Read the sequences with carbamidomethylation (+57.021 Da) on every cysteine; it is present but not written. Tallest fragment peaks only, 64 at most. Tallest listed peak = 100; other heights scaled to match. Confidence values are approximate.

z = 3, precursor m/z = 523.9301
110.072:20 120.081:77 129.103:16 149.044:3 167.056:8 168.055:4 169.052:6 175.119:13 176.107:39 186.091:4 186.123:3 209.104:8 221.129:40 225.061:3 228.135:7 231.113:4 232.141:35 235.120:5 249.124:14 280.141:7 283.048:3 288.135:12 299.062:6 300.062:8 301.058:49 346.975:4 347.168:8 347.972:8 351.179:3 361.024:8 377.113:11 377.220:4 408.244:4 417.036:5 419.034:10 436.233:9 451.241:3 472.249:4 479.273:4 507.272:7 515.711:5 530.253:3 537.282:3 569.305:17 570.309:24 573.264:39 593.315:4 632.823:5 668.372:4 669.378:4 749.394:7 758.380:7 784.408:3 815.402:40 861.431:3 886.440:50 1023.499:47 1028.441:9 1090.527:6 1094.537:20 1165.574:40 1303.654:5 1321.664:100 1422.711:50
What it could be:
1. FTGVAAHAGGKPEDGR, 99%
PTMs: none
Elemental formula: C67H104N22O22
Calculated monoisotopic mass: 1568.7696 Da
Mass error: -0.7 ppm
Intensity explained: 67%
Observed mass: 1568.768 Da
Residues whose order the peaks leave open: G10-K11, P12-E13
Annotated peaks: imm. H at 110.072; imm. F at 120.081; y1 at 175.119; int GK at 186.123; int AH at 209.104; a2 at 221.129; int GVA at 228.135; b2-H2O at 231.113; y2 at 232.141; b2 at 249.124; int AAH at 280.141; b3-H2O at 288.135; y3 at 347.168; int AAHA at 351.179; y5 at 573.264; y13²⁺ at 632.823; y7 at 758.380; y8 at 815.402; y9 at 886.440; y10 at 1023.499; y11 at 1094.537; y12 at 1165.574; y14-H2O at 1303.654; y14 at 1321.664; y15 at 1422.711

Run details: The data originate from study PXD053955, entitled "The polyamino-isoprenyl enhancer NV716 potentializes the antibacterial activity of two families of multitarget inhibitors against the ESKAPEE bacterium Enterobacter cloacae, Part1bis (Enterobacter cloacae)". The sample analysed here came from Enterobacter cloacae. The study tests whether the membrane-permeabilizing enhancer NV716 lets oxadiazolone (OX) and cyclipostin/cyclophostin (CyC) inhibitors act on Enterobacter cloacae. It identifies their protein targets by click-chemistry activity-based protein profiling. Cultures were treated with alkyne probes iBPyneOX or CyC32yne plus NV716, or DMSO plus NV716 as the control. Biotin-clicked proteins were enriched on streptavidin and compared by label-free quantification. Recorded for this sample: strain: ATCC 23355; material: cell lysate; extract: streptavidin enrichment of click-labelled proteins. The protein sample was treated with trypsin for digestion. Analysis was carried out on Q Exactive Plus. The software merged each recognised isotope cluster into one peak at charge 1.